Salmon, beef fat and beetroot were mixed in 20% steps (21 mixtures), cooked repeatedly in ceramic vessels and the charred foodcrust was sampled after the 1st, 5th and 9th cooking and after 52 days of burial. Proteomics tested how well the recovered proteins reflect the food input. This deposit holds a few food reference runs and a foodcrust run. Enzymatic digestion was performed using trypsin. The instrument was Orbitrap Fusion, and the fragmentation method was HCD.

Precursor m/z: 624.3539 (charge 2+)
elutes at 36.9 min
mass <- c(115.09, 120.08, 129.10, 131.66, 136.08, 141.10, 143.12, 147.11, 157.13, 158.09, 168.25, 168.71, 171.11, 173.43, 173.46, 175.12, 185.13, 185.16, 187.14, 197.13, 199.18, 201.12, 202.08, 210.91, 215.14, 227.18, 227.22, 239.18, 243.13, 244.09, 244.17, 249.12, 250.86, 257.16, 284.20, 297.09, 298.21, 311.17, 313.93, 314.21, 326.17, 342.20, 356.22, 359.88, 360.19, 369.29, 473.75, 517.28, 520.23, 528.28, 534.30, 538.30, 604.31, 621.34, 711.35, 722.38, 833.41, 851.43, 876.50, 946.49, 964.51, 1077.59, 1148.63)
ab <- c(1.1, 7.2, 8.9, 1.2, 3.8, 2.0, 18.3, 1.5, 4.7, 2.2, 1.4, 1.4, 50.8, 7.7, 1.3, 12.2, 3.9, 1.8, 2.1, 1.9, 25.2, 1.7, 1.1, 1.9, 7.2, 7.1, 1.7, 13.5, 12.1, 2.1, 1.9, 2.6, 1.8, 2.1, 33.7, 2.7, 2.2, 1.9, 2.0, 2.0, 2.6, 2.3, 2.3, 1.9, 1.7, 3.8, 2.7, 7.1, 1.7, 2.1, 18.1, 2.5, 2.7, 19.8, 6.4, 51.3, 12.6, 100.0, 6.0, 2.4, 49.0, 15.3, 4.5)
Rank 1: VALIETSPYVR
Certainty: 50%
Next best: VALLETSPYVR - 50%
The I/L forms fit the peaks equally well.
Precursor neutral mass: 1246.693 Da
Annotated peaks (first sequence):
136.08 → immonium Y
143.12 → a2
157.13 → internal AL-CO
158.09 → y1-NH3
171.11 → b2
175.12 → y1
185.13 → internal AL
199.18 → internal LI-CO
215.14 → internal IE-CO
227.18 → internal LI
243.13 → internal IE
257.16 → y2-NH3
284.20 → b3
298.21 → internal ALI
311.17 → y5++
356.22 → internal LIE
360.19 → internal PYV
473.75 → y8-H2O++
517.28 → y4-NH3
534.30 → y4
604.31 → y5-NH3
621.34 → y5
722.38 → y6
833.41 → y7-H2O
851.43 → y7
964.51 → y8
1077.59 → y9
1148.63 → y10